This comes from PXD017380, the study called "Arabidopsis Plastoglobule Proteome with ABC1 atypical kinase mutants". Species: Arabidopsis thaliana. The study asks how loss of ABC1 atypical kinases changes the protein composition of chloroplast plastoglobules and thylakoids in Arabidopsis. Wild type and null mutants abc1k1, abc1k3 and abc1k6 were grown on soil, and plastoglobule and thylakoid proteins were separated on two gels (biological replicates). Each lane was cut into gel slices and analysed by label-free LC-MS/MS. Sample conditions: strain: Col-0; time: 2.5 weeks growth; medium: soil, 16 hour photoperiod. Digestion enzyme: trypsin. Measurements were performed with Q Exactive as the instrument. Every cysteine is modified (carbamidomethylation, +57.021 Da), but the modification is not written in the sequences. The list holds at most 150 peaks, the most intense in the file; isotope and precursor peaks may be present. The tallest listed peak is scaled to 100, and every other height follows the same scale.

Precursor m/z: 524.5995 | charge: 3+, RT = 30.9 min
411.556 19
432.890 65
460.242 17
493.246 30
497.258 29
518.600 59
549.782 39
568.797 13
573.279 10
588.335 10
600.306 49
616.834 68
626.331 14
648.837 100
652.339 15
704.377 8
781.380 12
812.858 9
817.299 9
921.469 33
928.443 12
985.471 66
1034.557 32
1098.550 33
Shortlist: {"QFPTIGFEKETM[Oxidation]K": "secure"}
Mods: oxidation on M12 | Elemental formula: C71H110N16O22S | Monoisotopic mass: 1570.7701 Da | Explained intensity: 87% | Bond coverage: 7 of 12 | Neutral mass: 1570.777 Da | Residues whose order the peaks leave open: Q1-F2, K9-K13
Labelled peaks: y11 3+ 432.890; y4-CH4SO 460.242; y8 2+ 493.246; precursor-H2O 3+ 518.600; y9 2+ 549.782; y5-CH4SO 588.335; y10 2+ 600.306; y11-CH4SO 2+ 616.834; b6-H2O 626.331; y11 2+ 648.837; y5 652.339; y6 781.380; y8-CH4SO 921.469; y7 928.443; y8 985.471; y9-CH4SO 1034.557; y9 1098.550